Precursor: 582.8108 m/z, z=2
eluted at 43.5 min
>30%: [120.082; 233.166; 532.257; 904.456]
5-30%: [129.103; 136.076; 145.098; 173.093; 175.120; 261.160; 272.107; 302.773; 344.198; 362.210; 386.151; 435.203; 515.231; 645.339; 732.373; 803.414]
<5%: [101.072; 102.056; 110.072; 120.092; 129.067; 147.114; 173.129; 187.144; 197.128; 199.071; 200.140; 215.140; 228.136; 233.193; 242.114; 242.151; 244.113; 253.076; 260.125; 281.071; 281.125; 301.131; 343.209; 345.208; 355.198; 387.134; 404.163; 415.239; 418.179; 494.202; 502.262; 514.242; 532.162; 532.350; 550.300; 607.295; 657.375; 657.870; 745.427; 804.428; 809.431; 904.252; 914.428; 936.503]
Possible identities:
- FITASLPC(+71.04)NK, probability 45%
Assigned peaks:
  120.082 imm F
  129.103 y1-18
  145.098 int(TA-28)
  147.114 y1
  173.093 int(TA)
  187.144 int(IT-28)
  197.128 int(IT-18)
  215.140 int(IT)
  233.166 a2
  242.114 int(TAS-18)
  244.113 int(PC(+71.04)-28)
  260.125 int(TAS)
  261.160 b2
  272.107 int(PC(+71.04))
  344.198 b3-18
  362.210 b3
  386.151 int(PC(+71.04)N)
  415.239 b4-18
  418.179 y3-17
  435.203 y3
  502.262 b5-18
  514.242 y4-18
  515.231 y4-17
  532.257 y4
  645.339 y5
  732.373 y6
  803.414 y7
  904.456 b8

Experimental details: The study covers Mus musculus and Rattus norvegicus. The digestion used trypsin. These are HCD spectra.